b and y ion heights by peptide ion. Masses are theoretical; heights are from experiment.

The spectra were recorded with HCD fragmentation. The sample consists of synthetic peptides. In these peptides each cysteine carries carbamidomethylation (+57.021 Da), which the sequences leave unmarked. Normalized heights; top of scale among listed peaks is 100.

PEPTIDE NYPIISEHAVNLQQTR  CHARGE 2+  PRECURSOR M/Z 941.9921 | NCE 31
BEGIN PEAKS
	175.1190 -- 9 y1
	276.1666 -- 3 y2
	278.1135 -- 15 b2
	375.1663 -- 21 b3
	488.2504 -- 3 b4
	532.2838 -- 4 y4
	533.7913 -- 4 y9^2
	601.3344 -- 3 b5
	641.8286 -- 8 y11^2
	645.3679 -- 9 y5
	698.3706 -- 19 y12^2
	754.9126 -- 3 y13^2
	759.4108 -- 20 y6
	803.4390 -- 100 y14^2
	858.4792 -- 14 y7
	884.9706 -- 10 y15^2
	929.5163 -- 31 y8
	954.4680 -- 3 b8
	1066.5752 -- 35 y9
	1124.5735 -- 3 b10
	1195.6178 -- 17 y10
	1282.6498 -- 46 y11
	1395.7339 -- 22 y12
	1605.8707 -- 10 y14
END PEAKS

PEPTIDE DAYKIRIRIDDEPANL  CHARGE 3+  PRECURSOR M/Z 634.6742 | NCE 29
BEGIN PEAKS
	132.1019 -- 53 y1
	187.0713 -- 10 b2
	246.1448 -- 33 y2
	414.2347 -- 14 y4
	591.3137 -- 53 b5
	622.8591 -- 17 b10^2
	680.3726 -- 50 b11^2
	744.8939 -- 86 b12^2
	793.4203 -- 13 b13^2
	828.9388 -- 100 b14^2
	885.9603 -- 77 b15^2
END PEAKS

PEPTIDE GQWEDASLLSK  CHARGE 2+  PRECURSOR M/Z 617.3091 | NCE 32
BEGIN PEAKS
	147.1128 -- 11 y1
	186.0873 -- 100 b2
	234.1448 -- 46 y2
	347.2289 -- 33 y3
	372.1666 -- 12 b3
	460.3130 -- 17 y4
	501.2092 -- 3 b4
	524.7691 -- 6 y9^2
	547.3450 -- 27 y5
	616.2361 -- 1 b5
	618.3821 -- 34 y6
	687.2733 -- 1 b6
	733.4091 -- 78 y7
	862.4517 -- 78 y8
	1048.5310 -- 93 y9
END PEAKS

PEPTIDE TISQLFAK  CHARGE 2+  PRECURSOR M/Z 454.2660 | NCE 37
BEGIN PEAKS
	147.1128 -- 46 y1
	215.1390 -- 34 b2
	218.1499 -- 72 y2
	302.1711 -- 1 b3
	365.2183 -- 100 y3
	430.2296 -- 1 b4
	478.3024 -- 48 y4
	543.3137 -- 1 b5
	606.3610 -- 6 y5
	693.3930 -- 83 y6
	806.4771 -- 2 y7
END PEAKS

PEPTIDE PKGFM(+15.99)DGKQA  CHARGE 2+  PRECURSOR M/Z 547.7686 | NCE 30
BEGIN PEAKS
	218.1135 -- 44 y2
	226.1550 -- 74 b2
	283.1765 -- 10 b3
	403.2299 -- 29 y4
	430.2449 -- 9 b4
	439.2155 -- 28 b8^2
	499.2422 -- 51 y9^2
	503.2448 -- 100 b9^2
	665.2923 -- 11 y6
	692.3073 -- 28 b6
	869.3822 -- 74 y8
	877.4236 -- 77 b8
END PEAKS

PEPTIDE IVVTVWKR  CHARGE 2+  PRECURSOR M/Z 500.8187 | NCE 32
BEGIN PEAKS
	175.1190 -- 12 y1
	213.1598 -- 42 b2
	294.6844 -- 2 y4^2
	303.2139 -- 3 y2
	312.2282 -- 4 b3
	345.2083 -- 8 y5^2
	394.7425 -- 21 y6^2
	413.2758 -- 2 b4
	444.2767 -- 10 y7^2
	489.2932 -- 15 y3
	588.3616 -- 16 y4
	689.4093 -- 52 y5
	788.4777 -- 100 y6
	887.5461 -- 12 y7
END PEAKS

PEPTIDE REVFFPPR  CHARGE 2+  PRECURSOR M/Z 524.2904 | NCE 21
BEGIN PEAKS
	175.1190 -- 33 y1
	369.2245 -- 21 y3
	388.7081 -- 15 b6^2
	516.2929 -- 100 y4
	679.3562 -- 52 b5
	762.4297 -- 19 y6
	873.4617 -- 20 b7
	891.4723 -- 27 y7
END PEAKS

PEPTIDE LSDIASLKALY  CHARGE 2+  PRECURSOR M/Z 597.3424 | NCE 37
BEGIN PEAKS
	182.0812 -- 40 y1
	201.1234 -- 83 b2
	295.1652 -- 9 y2
	316.1503 -- 100 b3
	383.2289 -- 3 y7^2
	429.2344 -- 4 b4
	494.2973 -- 32 y4
	497.2844 -- 3 y9^2
	500.2715 -- 8 b5
	587.3035 -- 10 b6
	607.3813 -- 9 y5
	694.4134 -- 15 y6
	700.3876 -- 7 b7
	765.4505 -- 19 y7
	878.5346 -- 3 y8
	899.5197 -- 27 b9
	993.5615 -- 4 y9
	1080.5935 -- 6 y10
END PEAKS

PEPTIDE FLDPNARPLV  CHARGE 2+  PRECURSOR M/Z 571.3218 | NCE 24
BEGIN PEAKS
	118.0863 -- 1 y1
	261.1598 -- 40 b2
	328.2231 -- 6 y3
	335.2057 -- 1 y6^2
	376.1867 -- 54 b3
	383.7321 -- 38 y7^2
	407.7140 -- 1 b7^2
	441.2456 -- 36 y8^2
	456.2403 -- 1 b8^2
	473.2395 -- 1 b4
	484.3242 -- 4 y4
	497.7876 -- 2 y9^2
	512.7823 -- 8 b9^2
	555.3613 -- 4 y5
	587.2824 -- 1 b5
	658.3195 -- 2 b6
	669.4042 -- 5 y6
	766.4570 -- 100 y7
	814.4206 -- 6 b7
	881.4839 -- 87 y8
	994.5680 -- 5 y9
	1024.5575 -- 1 b9
END PEAKS

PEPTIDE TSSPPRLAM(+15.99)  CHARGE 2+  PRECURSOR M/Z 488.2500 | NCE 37
BEGIN PEAKS
	166.0532 -- 24 y1
	189.0870 -- 17 b2
	237.0903 -- 3 y2
	302.1678 -- 4 y5^2
	350.1744 -- 1 y3
	350.6942 -- 42 y6^2
	506.2755 -- 5 y4
	603.3283 -- 100 y5
	626.3256 -- 2 b6
	700.3810 -- 54 y6
	739.4097 -- 2 b7
	787.4131 -- 28 y7
	810.4468 -- 9 b8
	874.4451 -- 5 y8
END PEAKS

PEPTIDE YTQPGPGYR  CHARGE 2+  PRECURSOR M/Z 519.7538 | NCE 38
BEGIN PEAKS
	175.1190 -- 6 y1
	246.6319 -- 4 y4^2
	265.1183 -- 3 b2
	275.1426 -- 2 y5^2
	323.6690 -- 4 y6^2
	338.1823 -- 1 y2
	393.1768 -- 1 b3
	395.2037 -- 3 y3
	490.2296 -- 1 b4
	492.2565 -- 7 y4
	549.2780 -- 17 y5
	646.3307 -- 100 y6
	774.3893 -- 10 y7
	875.4370 -- 5 y8
END PEAKS

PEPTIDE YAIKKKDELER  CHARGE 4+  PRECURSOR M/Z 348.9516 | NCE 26
BEGIN PEAKS
	175.1190 -- 6 y1
	209.1264 -- 1 y3^2
	235.1077 -- 3 b2
	283.1727 -- 1 b7^3
	304.1616 -- 22 y2
	306.5065 -- 1 y7^3
	326.1869 -- 1 b8^3
	348.1918 -- 1 b3
	349.2049 -- 21 y8^3
	363.8816 -- 1 b9^3
	366.7420 -- 1 b6^2
	386.8995 -- 20 y9^3
	395.2087 -- 3 y6^2
	410.5786 -- 100 y10^3
	417.2456 -- 8 y3
	424.2554 -- 1 b7^2
	459.2562 -- 13 y7^2
	488.7767 -- 2 b8^2
	523.3036 -- 29 y8^2
	545.3188 -- 1 b9^2
	546.2882 -- 4 y4
	579.8457 -- 3 y9^2
	661.3151 -- 3 y5
	789.4101 -- 3 y6
	917.5051 -- 1 y7
END PEAKS